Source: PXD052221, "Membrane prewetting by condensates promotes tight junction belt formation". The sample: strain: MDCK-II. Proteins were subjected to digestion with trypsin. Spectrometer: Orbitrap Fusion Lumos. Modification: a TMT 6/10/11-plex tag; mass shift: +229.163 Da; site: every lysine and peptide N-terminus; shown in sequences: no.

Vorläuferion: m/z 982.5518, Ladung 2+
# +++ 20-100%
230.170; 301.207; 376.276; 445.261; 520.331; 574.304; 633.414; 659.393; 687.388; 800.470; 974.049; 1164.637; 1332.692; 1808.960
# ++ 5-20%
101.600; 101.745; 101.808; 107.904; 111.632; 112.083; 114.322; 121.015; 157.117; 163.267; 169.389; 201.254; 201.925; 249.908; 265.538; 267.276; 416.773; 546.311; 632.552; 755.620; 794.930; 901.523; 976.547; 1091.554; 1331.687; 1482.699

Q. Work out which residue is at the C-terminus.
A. Lysine, symbol K.

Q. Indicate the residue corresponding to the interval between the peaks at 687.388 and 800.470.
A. Gap of 113.082 observed, consistent with residue mass 113.084 for leucine or isoleucine (L/I).

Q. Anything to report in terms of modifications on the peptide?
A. Negative.

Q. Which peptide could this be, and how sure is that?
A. AGSEILTSVEDIGSK
Estimated confidence: almost certain, 99%

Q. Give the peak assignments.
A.
  230.170 cleaved tag
  574.304 b4
  633.414 y4
  687.388 b5
  800.470 b6
  376.276 y1
  520.331 y3
  445.261 b3
  1164.637 y9
  659.393 a5
  301.207 b1
  901.523 b7
  546.311 a4
  976.547 y7
  1331.687 b11
  794.930 y13-H2O(2+)

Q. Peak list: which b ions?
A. b1, b3, b4, b5, b6, b7 and b11.

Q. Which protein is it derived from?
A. Basigin (BSG, A0A8P0PQH6), residues 22 to 36; number of other genes with the same peptide: 1.